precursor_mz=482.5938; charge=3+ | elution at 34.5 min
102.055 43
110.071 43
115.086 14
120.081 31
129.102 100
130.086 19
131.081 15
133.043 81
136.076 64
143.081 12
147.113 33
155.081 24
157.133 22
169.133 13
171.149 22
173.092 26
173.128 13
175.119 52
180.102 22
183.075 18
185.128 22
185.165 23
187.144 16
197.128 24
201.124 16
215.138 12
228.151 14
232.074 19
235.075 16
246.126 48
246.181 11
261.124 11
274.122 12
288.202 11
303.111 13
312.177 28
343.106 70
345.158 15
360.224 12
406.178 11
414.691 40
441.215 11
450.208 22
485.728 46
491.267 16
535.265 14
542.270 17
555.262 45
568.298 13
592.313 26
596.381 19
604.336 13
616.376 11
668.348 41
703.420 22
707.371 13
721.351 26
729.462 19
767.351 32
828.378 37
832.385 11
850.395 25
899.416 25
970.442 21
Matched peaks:
| m/z | ion |
|---|---|
| 147.113 | y1 +K |
| 246.181 | y2 +V |
| 360.224 | y3 +N |
| 491.267 | y4 +M |
| 592.313 | y5 +T |
| 721.351 | y6 +E |
| 850.395 | y7 +E |
| 596.381 | b6 |
| 129.102 | y1-H2O |
| 130.086 | y1-NH3 |
| 832.385 | y7-H2O |
| 535.265 | b10-NH3++ |
| 131.081 | a2 |
| 102.055 | immonium E |
Proposed peptide: SAKPVIEETMNVK (prob. 0.90)
Mods: none
Chemical formula: C62H108N16O21S
Monoisotopic mass: 1444.7596 Da
Error: +0.0 ppm
Share of listed intensity explained: 23%
Taxon: Nasonia vitripennis
Observed mass: 1444.760 Da
Residues whose order the peaks leave open: S1-I6
Probably mixed in: EAC[+57.0215]LAAC[+57.0215]LNEHR [z=3] - y1 175.119, y2 312.177, y4 555.262, y5 668.348, y6 828.378, y7 899.416

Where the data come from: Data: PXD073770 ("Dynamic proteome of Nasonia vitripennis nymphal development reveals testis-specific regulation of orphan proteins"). The sample comes from Nasonia vitripennis. Digested with trypsin. Spectra from Q Exactive HF.